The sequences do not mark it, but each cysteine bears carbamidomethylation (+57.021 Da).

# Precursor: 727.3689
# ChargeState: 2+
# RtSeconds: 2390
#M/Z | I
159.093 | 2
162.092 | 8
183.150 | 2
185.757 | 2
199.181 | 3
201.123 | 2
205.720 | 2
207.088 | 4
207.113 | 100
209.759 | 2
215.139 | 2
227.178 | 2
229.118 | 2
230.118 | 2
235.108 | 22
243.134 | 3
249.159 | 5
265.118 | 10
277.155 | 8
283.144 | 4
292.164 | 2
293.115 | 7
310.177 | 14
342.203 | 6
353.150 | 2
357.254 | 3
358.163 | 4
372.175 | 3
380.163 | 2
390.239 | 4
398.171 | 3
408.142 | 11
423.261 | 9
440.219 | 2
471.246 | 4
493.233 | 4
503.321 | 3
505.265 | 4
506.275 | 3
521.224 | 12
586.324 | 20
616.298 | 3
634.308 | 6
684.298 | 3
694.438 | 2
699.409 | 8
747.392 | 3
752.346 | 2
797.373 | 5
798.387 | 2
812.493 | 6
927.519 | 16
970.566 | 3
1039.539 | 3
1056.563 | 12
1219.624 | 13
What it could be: {"SFYEDLIYLYK": "99%"}
Mods: none; Theoretical neutral mass: 1452.7177 Da; Intensity explained: 81%; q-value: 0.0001; Observed mass: 1452.723 Da; Residues the ladder does not order: S1-F2, Y10-K11
Peak annotations:
199.181	internal-LI-CO
201.123	internal-DL-CO
207.113	a(2)
227.178	internal-LI
229.118	internal-DL
235.108	b(2)
249.159	internal-IY-CO
265.118	internal-YE-CO
277.155	internal-IY
292.164	y(2)-H2O
293.115	internal-YE
310.177	y(2)
342.203	internal-DLI
358.163	internal-EDL
380.163	b(3)-H2O
390.239	internal-LIY
398.171	b(3)
408.142	internal-YED
423.261	y(3)
440.219	internal-YLY
471.246	internal-EDLI
503.321	internal-LIYL
505.265	internal-DLIY
521.224	internal-YEDL
586.324	y(4)
699.409	y(5)
812.493	y(6)
927.519	y(7)
1039.539	y(8)-NH3
1056.563	y(8)
1219.624	y(9)

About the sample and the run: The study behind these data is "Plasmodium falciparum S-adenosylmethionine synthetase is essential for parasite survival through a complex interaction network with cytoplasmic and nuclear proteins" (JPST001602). Digestion was done with trypsin. Precursors were fragmented using HCD.